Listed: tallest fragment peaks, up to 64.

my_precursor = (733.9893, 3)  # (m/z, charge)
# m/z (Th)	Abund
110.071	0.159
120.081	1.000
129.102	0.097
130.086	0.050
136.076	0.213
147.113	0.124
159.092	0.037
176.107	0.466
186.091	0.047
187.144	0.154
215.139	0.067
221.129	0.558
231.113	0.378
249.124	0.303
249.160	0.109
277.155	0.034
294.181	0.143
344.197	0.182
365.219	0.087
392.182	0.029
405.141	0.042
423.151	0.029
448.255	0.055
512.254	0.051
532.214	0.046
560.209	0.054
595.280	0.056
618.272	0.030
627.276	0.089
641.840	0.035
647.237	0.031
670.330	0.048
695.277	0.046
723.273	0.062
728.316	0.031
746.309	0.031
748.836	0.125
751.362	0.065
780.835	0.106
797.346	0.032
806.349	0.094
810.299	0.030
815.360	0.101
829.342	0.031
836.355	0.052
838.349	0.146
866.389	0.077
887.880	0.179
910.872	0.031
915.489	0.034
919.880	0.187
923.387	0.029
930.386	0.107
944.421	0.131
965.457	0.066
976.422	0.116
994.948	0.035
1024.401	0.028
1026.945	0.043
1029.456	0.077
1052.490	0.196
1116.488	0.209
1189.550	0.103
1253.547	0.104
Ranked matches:
* FTLYDGSYHSVDSSEM[Oxidation]AFK	99%
PTMs: oxidation on M16 | Molecular formula: C98H138N22O34S | Calculated monoisotopic mass: 2198.9467 Da | Matched intensity: 83% | Bonds covered: 14 of 18 | From protein: Elongation factor G (GQ588_08695, A0A857DHC2) | Protein positions: 525-543
Fragment assignments:
* 110.071 = Imm-H
* 120.081 = Imm-F
* 129.102 = y(1)-H2O+
* 130.086 = y(1)-NH3+
* 136.076 = Imm-Y
* 147.113 = y(1)+
* 187.144 = int TL-CO
* 215.139 = int TL
* 221.129 = a(2)+
* 231.113 = b(2)-H2O+
* 249.124 = b(2)+
* 277.155 = y(2)-NH3+
* 294.181 = y(2)+
* 344.197 = b(3)-H2O+
* 365.219 = y(3)+
* 392.182 = int LYD
* 423.151 = int YDGS
* 448.255 = y(4)-CH4SO+
* 512.254 = y(4)+
* 595.280 = y(11)-CH4SO++
* 618.272 = y(11)-H2O++
* 627.276 = y(11)++
* 748.836 = y(14)-CH4SO++
* 751.362 = y(7)-CH4SO+
* 780.835 = y(14)++
* 797.346 = y(7)-H2O+
* 806.349 = y(15)-CH4SO++
* 815.360 = y(7)+
* 829.342 = y(15)-H2O++
* 838.349 = y(15)++
* 866.389 = y(8)-CH4SO+
* 887.880 = y(16)-CH4SO++
* 910.872 = y(16)-H2O++
* 919.880 = y(16)++
* 930.386 = y(8)+
* 944.421 = y(17)-CH4SO++
* 965.457 = y(9)-CH4SO+
* 976.422 = y(17)++
* 994.948 = y(18)-CH4SO++
* 1026.945 = y(18)++
* 1029.456 = y(9)+
* 1052.490 = y(10)-CH4SO+
* 1116.488 = y(10)+
* 1189.550 = y(11)-CH4SO+
* 1253.547 = y(11)+

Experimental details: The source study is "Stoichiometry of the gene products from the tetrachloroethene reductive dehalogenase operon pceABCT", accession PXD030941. Sample: Dehalobacter restrictus. The enzyme used for digestion was trypsin. Fragmentation was carried out by HCD, with Orbitrap Exploris 480 as the instrument.